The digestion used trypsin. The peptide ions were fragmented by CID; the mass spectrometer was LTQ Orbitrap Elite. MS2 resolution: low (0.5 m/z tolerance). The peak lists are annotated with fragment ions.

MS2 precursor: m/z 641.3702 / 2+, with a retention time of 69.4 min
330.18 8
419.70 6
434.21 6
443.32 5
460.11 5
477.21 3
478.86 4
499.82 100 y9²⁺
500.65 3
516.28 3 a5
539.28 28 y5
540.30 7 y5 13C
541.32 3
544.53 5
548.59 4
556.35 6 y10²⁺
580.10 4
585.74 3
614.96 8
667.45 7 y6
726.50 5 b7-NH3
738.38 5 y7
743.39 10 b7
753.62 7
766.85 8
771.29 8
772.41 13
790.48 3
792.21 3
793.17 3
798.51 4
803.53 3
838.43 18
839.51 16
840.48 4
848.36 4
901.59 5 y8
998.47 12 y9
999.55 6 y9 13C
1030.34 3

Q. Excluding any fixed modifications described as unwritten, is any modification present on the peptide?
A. No, there is none to report.

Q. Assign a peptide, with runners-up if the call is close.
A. LGIPYAQPPLGR (confidence 99%)

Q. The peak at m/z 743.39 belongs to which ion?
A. The peak at m/z 743.39 is assigned to b7, which represents the first 7 residues (LGIPYAQ), charge 1+.

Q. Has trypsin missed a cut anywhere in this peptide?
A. No missed sites.

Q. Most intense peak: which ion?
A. The peak at m/z 499.82 is y9²⁺: the last 9 residues (PYAQPPLGR), charge 2+.